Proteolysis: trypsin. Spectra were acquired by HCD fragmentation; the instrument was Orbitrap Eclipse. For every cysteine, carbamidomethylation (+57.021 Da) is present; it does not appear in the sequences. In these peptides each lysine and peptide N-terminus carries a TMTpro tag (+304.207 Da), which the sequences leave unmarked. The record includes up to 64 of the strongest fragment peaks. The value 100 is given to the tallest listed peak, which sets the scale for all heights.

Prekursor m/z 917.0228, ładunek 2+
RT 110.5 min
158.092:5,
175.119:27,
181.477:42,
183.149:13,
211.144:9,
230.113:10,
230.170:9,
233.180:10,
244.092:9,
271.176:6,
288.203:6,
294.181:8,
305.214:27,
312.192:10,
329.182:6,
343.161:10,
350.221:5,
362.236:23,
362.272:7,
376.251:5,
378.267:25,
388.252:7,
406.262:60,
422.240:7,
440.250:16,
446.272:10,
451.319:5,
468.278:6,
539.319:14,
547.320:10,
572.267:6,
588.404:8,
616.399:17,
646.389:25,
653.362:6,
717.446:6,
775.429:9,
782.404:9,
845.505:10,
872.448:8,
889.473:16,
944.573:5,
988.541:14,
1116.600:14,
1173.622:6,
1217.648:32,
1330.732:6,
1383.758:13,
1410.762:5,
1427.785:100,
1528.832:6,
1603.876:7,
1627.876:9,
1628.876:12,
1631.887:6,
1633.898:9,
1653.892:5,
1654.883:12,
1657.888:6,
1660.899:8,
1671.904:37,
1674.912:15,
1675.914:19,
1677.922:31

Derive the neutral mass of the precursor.
The m/z less the proton mass (1.00728), all multiplied by 2, is 1832.031 Da.

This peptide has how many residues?
14 amino acid residues.

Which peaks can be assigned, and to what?
158.092 (y1-17), 175.119 (y1), 183.149 (int. PI-28), 211.144 (int. PI), 230.113 (int. TQ), 244.092 (int. NE), 271.176 (y2-17), 288.203 (y2), 294.181 (int. PIT-18), 305.214 (tag ion), 312.192 (int. PIT), 329.182 (int. TQV), 343.161 (int. VNE), 378.267 (a1), 406.262 (b1), 440.250 (int. PITQ), 446.272 (y4), 539.319 (int. PITQV), 547.320 (y5), 588.404 (a3), 616.399 (b3), 646.389 (y6), 653.362 (int. PITQVN), 717.446 (b4), 775.429 (y7), 845.505 (b5), 872.448 (y8-17), 889.473 (y8), 944.573 (b6), 988.541 (y9), 1116.600 (y10), 1217.648 (y11), 1330.732 (y12), 1410.762 (y13-17), 1427.785 (y13)

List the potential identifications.
* TPITQVNEVTGTLR - very high, 99%